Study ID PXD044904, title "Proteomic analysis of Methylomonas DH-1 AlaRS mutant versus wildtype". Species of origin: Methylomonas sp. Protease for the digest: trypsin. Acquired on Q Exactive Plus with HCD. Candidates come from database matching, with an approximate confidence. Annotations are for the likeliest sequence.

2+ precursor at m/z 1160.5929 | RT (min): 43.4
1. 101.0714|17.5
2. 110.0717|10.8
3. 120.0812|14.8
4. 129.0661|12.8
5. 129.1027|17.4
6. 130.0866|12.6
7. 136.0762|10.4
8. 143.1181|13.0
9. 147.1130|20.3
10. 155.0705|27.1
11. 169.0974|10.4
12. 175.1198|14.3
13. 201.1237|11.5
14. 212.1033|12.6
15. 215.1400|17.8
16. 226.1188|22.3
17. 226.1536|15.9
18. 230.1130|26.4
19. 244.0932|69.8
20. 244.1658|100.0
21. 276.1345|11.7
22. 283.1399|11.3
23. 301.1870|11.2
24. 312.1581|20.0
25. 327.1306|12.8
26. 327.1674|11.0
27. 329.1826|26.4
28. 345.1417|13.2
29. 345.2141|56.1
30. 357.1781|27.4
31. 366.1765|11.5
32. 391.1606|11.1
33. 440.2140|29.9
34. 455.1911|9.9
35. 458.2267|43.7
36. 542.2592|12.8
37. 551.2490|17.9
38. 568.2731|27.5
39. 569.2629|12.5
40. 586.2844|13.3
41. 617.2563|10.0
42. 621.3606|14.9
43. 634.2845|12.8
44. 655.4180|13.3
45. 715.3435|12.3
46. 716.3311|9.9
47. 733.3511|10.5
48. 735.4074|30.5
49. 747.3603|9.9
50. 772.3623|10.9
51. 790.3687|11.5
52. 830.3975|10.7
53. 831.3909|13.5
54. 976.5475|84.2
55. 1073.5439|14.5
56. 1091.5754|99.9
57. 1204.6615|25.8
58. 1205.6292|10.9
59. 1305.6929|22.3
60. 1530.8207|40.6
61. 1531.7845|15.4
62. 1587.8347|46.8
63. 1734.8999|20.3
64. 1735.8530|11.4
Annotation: 147.11 [y1]; 244.17 [y2]; 345.21 [y3]; 621.36 [y5]; 735.41 [y6]; 976.55 [y9]; 1091.58 [y10]; 1204.66 [y11]; 1305.69 [y12]; 1530.82 [y14]; 1587.83 [y15]; 1734.90 [y16]; 129.07 [b2]; 244.09 [b3]; 357.18 [b4]; 458.23 [b5]; 586.28 [b6]; 733.35 [b7]; 790.37 [b8]; 129.10 [y1-18]; 130.09 [y1-17]; 226.15 [y2-18]; 440.21 [b5-18]; 568.27 [b6-18]; 569.26 [b6-17]; 715.34 [b7-18]; 716.33 [b7-17]; 772.36 [b8-18]; 101.07 [a2]; 329.18 [a4]; 212.10 [internal TQ-18]; 215.14 [internal LT]; 226.12 [internal PQ]; 230.11 [internal TQ]; 276.13 [internal QF]; 283.14 [internal GPQ]; 327.17 [internal PQT]; 120.08 [imm F]; 136.08 [imm Y]
Assignment: GADLTQFGPQTIN[Deamidated]GAINYLTPK
Chance of being right: 0.99
Modified residues: deamidation on N13
Molecular formula: C104H162N26O34
Precursor error: -1.5 ppm
Matched intensity: 77%
Cleavages seen: 16 of 21
Observed mass: 2319.171 Da
Stretches of unproven order: G1-A2, P9-Q10, G14-I16, Y18-L19